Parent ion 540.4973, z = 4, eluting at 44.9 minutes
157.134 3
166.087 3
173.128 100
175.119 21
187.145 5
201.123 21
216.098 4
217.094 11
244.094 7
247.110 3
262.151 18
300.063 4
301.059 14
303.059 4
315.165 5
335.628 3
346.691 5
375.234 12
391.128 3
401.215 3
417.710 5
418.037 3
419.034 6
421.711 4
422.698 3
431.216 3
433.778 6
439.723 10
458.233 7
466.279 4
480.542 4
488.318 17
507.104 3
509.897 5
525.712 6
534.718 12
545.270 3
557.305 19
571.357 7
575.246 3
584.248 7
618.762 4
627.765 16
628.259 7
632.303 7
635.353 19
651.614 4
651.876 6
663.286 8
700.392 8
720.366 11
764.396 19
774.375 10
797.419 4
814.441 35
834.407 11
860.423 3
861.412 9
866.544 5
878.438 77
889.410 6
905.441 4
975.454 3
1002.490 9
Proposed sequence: ALRTDYNASVSVPDSSGPER, carrying a calcium ion in place of two protons (+37.947 Da) at an undetermined site (confidence 0.90)
Source protein: Heterogeneous nuclear ribonucleoprotein K (Hnrnpk, P61979)
Peak annotations:
175.12	y1
401.22	y3
458.23	y4
545.27	y5
632.30	y6
534.72	y10++
584.25	y11++
627.77	y12++
663.29	y13++
557.31	b5
720.37	b6
834.41	b7
417.71	b7++
905.44	b8
525.71	y10-H2O++
575.25	y11-H2O++
618.76	y12-H2O++
975.45	b9-NH3
157.13	a2

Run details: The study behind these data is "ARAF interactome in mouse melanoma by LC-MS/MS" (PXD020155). The sample comes from Mus musculus. Conditions of this sample: strain: NRAS-mutated mouse melanoma cells; material: cultured melanoma cells; medium: HAM F-12 with 10% fetal bovine serum; extract: anti-ARAF immunoprecipitation, on-bead tryptic digest. Protein cleavage by trypsin. Precursors were fragmented using HCD; instrument: Q Exactive HF-X.